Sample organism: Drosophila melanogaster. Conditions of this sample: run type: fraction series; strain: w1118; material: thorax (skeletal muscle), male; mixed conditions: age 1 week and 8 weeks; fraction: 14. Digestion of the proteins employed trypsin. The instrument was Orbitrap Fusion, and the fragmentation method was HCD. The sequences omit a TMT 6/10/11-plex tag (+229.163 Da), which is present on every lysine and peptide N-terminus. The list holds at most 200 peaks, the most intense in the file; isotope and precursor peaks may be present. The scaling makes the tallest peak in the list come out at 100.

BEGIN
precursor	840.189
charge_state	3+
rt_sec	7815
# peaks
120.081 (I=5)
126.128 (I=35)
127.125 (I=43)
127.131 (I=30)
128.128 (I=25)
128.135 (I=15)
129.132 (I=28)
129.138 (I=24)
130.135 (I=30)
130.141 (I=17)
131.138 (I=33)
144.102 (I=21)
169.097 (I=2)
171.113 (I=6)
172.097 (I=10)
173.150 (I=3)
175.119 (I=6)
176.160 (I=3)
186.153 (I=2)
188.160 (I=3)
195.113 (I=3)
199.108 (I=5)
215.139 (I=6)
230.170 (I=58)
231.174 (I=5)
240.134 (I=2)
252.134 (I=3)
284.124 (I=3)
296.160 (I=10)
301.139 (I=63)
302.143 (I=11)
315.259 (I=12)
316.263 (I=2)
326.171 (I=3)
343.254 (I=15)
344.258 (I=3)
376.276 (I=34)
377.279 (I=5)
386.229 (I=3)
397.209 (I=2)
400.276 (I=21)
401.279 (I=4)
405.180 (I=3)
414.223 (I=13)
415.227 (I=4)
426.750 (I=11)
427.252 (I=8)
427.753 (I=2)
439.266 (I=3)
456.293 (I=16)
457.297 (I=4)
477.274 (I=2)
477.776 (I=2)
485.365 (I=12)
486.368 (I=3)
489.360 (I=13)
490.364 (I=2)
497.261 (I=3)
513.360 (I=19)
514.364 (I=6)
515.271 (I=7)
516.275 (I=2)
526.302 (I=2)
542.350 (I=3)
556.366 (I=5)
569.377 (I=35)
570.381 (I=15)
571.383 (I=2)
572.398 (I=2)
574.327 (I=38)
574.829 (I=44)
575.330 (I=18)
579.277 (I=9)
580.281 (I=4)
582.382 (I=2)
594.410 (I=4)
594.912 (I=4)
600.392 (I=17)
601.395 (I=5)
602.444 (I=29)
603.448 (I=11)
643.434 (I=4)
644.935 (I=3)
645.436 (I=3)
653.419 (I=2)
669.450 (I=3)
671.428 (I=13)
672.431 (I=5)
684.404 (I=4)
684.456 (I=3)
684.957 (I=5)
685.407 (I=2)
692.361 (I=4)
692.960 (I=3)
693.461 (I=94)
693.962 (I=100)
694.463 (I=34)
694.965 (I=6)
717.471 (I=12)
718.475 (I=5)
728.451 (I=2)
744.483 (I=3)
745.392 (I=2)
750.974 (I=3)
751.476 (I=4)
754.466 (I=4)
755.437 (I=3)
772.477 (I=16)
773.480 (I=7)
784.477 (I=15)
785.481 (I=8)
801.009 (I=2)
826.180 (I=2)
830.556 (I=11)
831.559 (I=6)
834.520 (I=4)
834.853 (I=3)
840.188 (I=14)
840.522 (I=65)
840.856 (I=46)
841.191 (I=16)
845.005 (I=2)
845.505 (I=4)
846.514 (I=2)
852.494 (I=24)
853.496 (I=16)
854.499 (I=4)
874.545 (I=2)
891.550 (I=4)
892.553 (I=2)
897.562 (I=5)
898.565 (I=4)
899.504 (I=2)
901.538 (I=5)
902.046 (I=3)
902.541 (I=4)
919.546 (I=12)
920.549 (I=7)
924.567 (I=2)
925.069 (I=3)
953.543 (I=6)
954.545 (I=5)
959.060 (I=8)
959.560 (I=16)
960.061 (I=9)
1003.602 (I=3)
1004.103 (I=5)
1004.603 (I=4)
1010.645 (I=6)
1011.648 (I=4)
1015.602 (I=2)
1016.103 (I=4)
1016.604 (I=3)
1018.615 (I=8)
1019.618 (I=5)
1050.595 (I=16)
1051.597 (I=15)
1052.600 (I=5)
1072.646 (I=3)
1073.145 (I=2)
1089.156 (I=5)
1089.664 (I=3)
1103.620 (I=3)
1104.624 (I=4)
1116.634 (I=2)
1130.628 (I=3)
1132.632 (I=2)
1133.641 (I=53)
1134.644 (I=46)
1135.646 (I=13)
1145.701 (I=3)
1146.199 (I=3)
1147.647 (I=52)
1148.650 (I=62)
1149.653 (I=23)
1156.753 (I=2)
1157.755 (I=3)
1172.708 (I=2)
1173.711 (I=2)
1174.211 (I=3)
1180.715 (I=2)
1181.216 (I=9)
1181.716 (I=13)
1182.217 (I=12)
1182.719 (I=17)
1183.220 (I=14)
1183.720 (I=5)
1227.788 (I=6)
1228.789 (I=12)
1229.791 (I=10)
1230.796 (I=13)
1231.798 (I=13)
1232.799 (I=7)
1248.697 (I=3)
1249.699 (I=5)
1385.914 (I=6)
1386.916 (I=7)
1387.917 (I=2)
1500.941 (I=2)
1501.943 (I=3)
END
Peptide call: LGISATFVDPTKLDLIK
Certainty: 99%
Calculated mass: 2517.5390 Da
Matched intensity: 55%
Bonds covered: 16 of 16
Protein match: cystathionine gamma-lyase (Cth, O97121)
Residues: 120-136
Protein's organism: Drosophila melanogaster
Stretches of unproven order: none
Fragment ions:
y1 +K: 376.276
y2 +I: 489.360
y3 +L: 602.444
y4 +D: 717.471
y5 +L: 830.556
y6^2+ +K: 594.410
y7^2+ +T: 644.935
y8 +P: 1385.914
y8^2+: 693.461
y9 +D: 1500.941
y9^2+: 750.974
y12^2+ +TFV: 924.567
y14^2+ +SA: 1003.602
b1 +L: 343.254
b2 +G: 400.276
b3 +I: 513.360
b4 +S: 600.392
b5 +A: 671.428
b6 +T: 772.477
b7 +F: 919.546
b8 +V: 1018.615
b9 +D: 1133.641
b12^2+ +PTK: 845.005
b13^2+ +L: 901.538
b14^2+ +D: 959.060
b15^2+ +L: 1015.602
y8-18^2+: 684.456
b4-18: 582.382
b5-18: 653.419
b6-18: 754.466
a1: 315.259
a3: 485.365
a4: 572.398
a5: 643.434
a6: 744.483
a7: 891.550
p-17^3+: 834.520
p^3+: 840.188
internal PTK: 556.366
internal PTKL: 669.450
internal PTKLD: 784.477
internal PTKLDL: 897.562
imm(F): 120.081
whole tag: 230.170
tag reporter: 126.128
tag reporter: 127.125
tag reporter: 127.131
tag reporter: 128.128
tag reporter: 128.135
tag reporter: 129.132
tag reporter: 129.138
tag reporter: 130.135
tag reporter: 130.141
tag reporter: 131.138
whole tag 13C: 231.174
a1 13C: 316.263
b1 13C: 344.258
y1 13C: 377.279
b2 13C: 401.279
a3 13C: 486.368
y2 13C: 490.364
b3 13C: 514.364
y6^2+ 13C: 594.912
b4 13C: 601.395
y3 13C: 603.448
y7^2+ 13C: 645.436
b5 13C: 672.431
y8-18^2+ 13C: 684.957
y8^2+ 13C: 693.962
y8^2+ 13C2: 694.463
y8^2+ 13C3: 694.965
y4 13C: 718.475
y9^2+ 13C: 751.476
b6 13C: 773.480
internal PTKLD 13C: 785.481
y5 13C: 831.559
p-17^3+ 13C: 834.853
a7 13C: 892.553
internal PTKLDL 13C: 898.565
b13^2+ 13C: 902.046
b13^2+ 13C2: 902.541
b7 13C: 920.549
y12^2+ 13C: 925.069
b14^2+ 13C: 959.560
b14^2+ 13C2: 960.061
y14^2+ 13C: 1004.103
y14^2+ 13C2: 1004.603
b15^2+ 13C: 1016.103
b15^2+ 13C2: 1016.604
b8 13C: 1019.618
b9 13C: 1134.644
b9 13C2: 1135.646
y8 13C: 1386.916
y8 13C2: 1387.917
y9 13C: 1501.943